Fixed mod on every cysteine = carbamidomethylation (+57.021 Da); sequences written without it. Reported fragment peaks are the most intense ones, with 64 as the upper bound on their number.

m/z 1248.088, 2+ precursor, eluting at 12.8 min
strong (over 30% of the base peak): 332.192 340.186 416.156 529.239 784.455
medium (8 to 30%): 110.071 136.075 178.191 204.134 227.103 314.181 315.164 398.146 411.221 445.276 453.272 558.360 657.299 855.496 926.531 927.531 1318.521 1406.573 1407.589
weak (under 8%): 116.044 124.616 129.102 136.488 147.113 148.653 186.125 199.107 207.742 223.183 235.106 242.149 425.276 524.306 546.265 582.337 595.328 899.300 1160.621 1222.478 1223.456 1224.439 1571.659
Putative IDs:
- DYHLQTCCGSLAYAAPELIQGK 99%
Elemental formula: C108H167N29O35S2 | Explained intensity: 84% | Cleavages seen: 13 of 21 | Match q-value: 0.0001 | Measured neutral mass: 2494.161 Da | Order not shown by the fragments: D1-H3, T6-L11, P16-E17
What each peak is: 110.07 = imm(H); 129.10 = y1-18; 136.08 = imm(Y); 147.11 = y1; 186.13 = y2-18; 199.11 = PE-28 internal; 204.13 = y2; 227.10 = PE internal; 235.11 = AY internal; 242.15 = LQ internal; 314.18 = y3-18; 315.16 = y3-17; 332.19 = y3; 340.19 = PEL internal; 398.15 = b3-18; 411.22 = APEL internal; 416.16 = b3; 445.28 = y4; 453.27 = PELI internal; 529.24 = b4; 558.36 = y5; 657.30 = b5; 784.46 = y7; 855.50 = y8; 926.53 = y9; 927.53 = y9 13C; 1160.62 = y11; 1318.52 = b11-17; 1406.57 = b12

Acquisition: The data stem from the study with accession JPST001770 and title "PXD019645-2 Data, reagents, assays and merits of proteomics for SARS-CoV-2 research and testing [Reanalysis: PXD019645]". The protein sample was treated with trypsin for digestion. Instrument: Orbitrap Fusion Lumos.